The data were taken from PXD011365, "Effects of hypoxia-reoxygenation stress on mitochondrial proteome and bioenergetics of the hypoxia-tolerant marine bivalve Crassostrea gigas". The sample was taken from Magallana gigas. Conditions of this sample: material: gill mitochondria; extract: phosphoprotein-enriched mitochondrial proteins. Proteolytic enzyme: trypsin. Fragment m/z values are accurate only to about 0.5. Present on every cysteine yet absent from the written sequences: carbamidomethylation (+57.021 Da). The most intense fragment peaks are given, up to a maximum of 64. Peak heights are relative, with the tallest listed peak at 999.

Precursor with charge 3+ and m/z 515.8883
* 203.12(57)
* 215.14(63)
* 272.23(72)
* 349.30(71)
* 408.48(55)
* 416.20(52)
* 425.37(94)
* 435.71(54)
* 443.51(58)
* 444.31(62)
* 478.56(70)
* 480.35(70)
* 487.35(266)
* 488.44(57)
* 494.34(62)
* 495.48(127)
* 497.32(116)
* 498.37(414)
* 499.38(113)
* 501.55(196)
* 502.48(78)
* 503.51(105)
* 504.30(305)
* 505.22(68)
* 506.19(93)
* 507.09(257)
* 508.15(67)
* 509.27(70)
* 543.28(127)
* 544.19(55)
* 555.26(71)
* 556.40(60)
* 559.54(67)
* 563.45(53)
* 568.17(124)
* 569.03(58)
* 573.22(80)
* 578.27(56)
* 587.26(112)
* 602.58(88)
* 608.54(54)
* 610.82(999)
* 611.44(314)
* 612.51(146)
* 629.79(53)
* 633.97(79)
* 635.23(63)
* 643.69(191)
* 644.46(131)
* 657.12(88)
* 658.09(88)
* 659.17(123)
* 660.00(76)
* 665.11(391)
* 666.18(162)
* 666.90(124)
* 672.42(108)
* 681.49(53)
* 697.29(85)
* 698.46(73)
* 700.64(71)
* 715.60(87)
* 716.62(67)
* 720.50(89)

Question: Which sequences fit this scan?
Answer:
#1 DVQTEFEECFNK - 99%

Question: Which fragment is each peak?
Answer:
  215.14 b2
  425.37 b7 2+
  444.31 b4
  487.35 y7 2+
  555.26 b5-H2O
  568.17 y4
  569.03 y4 iso1
  573.22 b5
  602.58 y9 2+
  697.29 y5
  720.50 b6

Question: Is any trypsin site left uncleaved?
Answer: No, none.

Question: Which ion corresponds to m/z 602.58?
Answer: Ion y9 2+ is the peak at m/z 602.58: the last 9 residues (TEFEECFNK), charge 2+.

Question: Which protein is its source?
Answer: Trifunctional enzyme subunit alpha, mitochondrial (CGI_10023439, K1QSX8), residues 1443 to 1454 (shared; other genes: 1).